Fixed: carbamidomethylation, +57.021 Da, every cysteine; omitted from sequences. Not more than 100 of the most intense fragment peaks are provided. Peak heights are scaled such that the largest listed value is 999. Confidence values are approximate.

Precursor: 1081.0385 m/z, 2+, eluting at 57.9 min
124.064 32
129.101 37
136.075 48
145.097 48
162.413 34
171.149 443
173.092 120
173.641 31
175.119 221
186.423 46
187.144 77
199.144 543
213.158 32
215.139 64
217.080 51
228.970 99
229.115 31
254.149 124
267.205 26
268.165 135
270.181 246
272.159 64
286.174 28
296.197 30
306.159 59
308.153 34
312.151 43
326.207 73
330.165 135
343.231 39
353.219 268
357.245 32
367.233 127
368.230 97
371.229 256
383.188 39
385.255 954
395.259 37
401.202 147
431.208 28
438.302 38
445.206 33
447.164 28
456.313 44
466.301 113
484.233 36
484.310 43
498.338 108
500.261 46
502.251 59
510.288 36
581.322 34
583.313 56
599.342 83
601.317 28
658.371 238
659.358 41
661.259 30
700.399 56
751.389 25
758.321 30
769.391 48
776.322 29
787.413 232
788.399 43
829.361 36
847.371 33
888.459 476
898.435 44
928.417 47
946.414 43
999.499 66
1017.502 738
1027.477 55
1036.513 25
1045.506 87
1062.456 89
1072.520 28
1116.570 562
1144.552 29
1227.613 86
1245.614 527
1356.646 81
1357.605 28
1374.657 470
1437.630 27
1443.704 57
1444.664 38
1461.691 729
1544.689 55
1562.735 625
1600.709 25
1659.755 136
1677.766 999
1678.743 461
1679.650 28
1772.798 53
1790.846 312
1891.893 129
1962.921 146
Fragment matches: 175.119 (y1 +R), 385.255 (y3 +PI), 498.338 (y4 +I), 658.371 (y5 +C), 888.459 (y7 +TE), 1017.502 (y8 +E), 1116.570 (y9 +V), 1245.614 (y10 +E), 1461.691 (y12 +SE), 1562.735 (y13 +T), 1677.766 (y14 +D), 1790.846 (y15 +L), 1891.893 (y16 +T), 1962.921 (y17 +A), 199.144 (b2 +VV), 270.181 (b3 +A), 371.229 (b4 +T), 484.310 (b5 +L), 599.342 (b6 +D), 787.413 (b8 +TS), 1045.506 (b10 +EE), 1374.657 (b13 +VET), 368.230 (y3-NH3), 999.499 (y8-H2O), 1227.613 (y10-H2O), 1444.664 (y12-NH3), 1659.755 (y14-H2O), 353.219 (b4-H2O), 466.301 (b5-H2O), 581.322 (b6-H2O), 1356.646 (b13-H2O), 171.149 (a2), 343.231 (a4), 1072.520 (precursor-NH3++), 145.097 (int AT-CO), 173.092 (int AT), 187.144 (int TL-CO), 215.139 (int TL), 217.080 (int DT), 254.149 (int VAT-H2O), 268.165 (int ATL-H2O), 272.159 (int VAT), 286.174 (int ATL), 330.165 (int TLD), 401.202 (int ATLD)
Interpretation: VVATLDTSEEVETECIPIR, 0.99
Modified residues: only the fixed ones
Formula: C91H153N23O35S
Bond coverage: 16 of 18
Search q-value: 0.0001
Neutral mass: 2160.062 Da

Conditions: The sample: organism: Metallosphaera javensis; material: whole cells; treatment: none (host monoculture). Proteins were subjected to digestion with trypsin. Instrument: Orbitrap Exploris 480; fragmentation: HCD.